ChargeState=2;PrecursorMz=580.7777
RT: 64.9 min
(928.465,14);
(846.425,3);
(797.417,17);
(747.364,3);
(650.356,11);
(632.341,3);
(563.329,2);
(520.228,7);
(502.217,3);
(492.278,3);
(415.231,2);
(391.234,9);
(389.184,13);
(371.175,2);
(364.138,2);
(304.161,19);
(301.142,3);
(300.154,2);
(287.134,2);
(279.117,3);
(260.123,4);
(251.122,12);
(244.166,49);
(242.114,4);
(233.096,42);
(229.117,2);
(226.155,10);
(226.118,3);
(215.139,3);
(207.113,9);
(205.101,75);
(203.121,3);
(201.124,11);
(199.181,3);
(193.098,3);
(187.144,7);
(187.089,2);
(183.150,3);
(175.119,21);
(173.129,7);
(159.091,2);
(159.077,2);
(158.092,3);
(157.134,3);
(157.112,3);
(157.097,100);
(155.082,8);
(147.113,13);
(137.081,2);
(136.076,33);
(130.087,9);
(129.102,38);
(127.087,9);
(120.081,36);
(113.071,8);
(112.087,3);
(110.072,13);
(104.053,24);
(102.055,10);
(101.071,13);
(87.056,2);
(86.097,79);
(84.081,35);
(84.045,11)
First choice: TMMFSATFPK
Probability: 0.99
Molecular formula: C53H81N11O14S2
Monoisotopic mass: 1159.5406 Da
Share of listed intensity explained: 47%
Bonds covered: 8 of 9
From protein: RNA helicase (DPMN_135998, A0A9D4JDD9)
Precursor neutral mass: 1159.541 Da
Residues whose order the peaks leave open: T1-M2
Fragment ions:
m/z 84.081: immonium K-NH3
m/z 104.053: immonium M
m/z 120.081: immonium F
m/z 129.102: y1-H2O
m/z 130.087: y1-NH3
m/z 147.113: y1
m/z 205.101: a2
m/z 226.155: y2-H2O
m/z 233.096: b2
m/z 242.114: int(SAT-H2O)
m/z 244.166: y2
m/z 260.123: int(SAT)
m/z 364.138: b3
m/z 391.234: y3
m/z 492.278: y4
m/z 563.329: y5
m/z 632.341: y6-H2O
m/z 650.356: y6
m/z 797.417: y7
m/z 928.465: y8

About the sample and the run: The sample under study is from Dreissena polymorpha. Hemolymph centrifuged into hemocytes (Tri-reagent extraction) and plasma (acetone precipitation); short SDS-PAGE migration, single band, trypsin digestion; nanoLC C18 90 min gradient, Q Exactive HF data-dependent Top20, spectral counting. Peptides were produced with trypsin as the protease. Acquisition instrument: Q Exactive HF.